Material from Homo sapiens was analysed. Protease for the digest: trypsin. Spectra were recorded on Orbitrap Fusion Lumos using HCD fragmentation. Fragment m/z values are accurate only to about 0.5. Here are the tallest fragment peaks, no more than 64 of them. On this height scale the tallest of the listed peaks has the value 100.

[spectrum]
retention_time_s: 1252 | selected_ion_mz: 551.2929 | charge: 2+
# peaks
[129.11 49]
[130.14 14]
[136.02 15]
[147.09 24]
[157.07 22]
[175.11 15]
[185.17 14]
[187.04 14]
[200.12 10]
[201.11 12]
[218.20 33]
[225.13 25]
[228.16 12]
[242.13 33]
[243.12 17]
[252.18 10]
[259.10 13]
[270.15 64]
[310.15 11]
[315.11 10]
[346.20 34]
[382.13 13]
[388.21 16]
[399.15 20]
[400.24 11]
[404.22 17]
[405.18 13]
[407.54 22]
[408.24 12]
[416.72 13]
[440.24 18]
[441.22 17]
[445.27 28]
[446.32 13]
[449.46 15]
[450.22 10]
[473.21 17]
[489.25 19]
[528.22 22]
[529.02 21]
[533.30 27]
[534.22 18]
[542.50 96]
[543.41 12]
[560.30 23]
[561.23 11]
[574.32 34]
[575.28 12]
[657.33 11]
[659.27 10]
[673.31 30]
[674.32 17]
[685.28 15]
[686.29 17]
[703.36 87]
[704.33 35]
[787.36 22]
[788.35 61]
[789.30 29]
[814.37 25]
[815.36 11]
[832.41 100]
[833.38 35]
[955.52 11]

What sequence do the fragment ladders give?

The precursor is at m/z 551.2929, its charge is 2+, and its neutral mass is 1100.571 Da.

Starting from water plus a proton (19.018), the y series reads from the C-terminus:
y1 147.09: +128.07 = K/Q
y2 218.20: +71.11 = A
y3 346.20: +128.00 = K/Q
y4 445.27: +99.07 = V
y5 574.32: +129.05 = E
y6 703.36: +129.04 = E
y7 832.41: +129.05 = E
Last y ion to whole peptide (MH+): 269.17 = possibly L/I + R (order not shown)

The b series goes from the N-terminus, and its starting value is a proton (1.007):
b? 157.07: +156.06 = possibly R, or G + V (order not shown)
b? 270.15: +113.08 = L/I
b? 399.15: +129.00 = E
b? 528.22: +129.07 = E
b? 657.33: +129.11 = E
b? 955.52: +298.19 = an unread stretch
End of the b ladder to MH+ - H2O: 128.05 = K/Q

That gives (156.06 Da)LEEEV(K/Q)A(K/Q); these steps do not settle the rest. L stands for leucine or isoleucine, which have the same mass.

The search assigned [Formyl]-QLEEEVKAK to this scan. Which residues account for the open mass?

- [Formyl]-Q: calculated 156.053, observed 156.06
Total: 1100.571 Da calculated, 1100.571 Da from the precursor.

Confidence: very likely
Annotation: y7 = 832.41; precursor-18^2 = 542.50; y6 = 703.36; b2 = 270.15; a1 or y1-18 = 129.11; y6+i = 704.33; y7+i = 833.38; y5 = 574.32; y3 = 346.20; a2 = 242.13; y2 = 218.20; y4 = 445.27; y7-18 = 814.37; y1 = 147.09; b4 = 528.22; b1 = 157.07; b3 = 399.15; y8^2 = 473.21; y7^2 = 416.72; b3-17 = 382.13; y5+i = 575.28; y2-17 = 201.11; b8 = 955.52; b5 = 657.33; y2-18 = 200.12; b2-18 = 252.18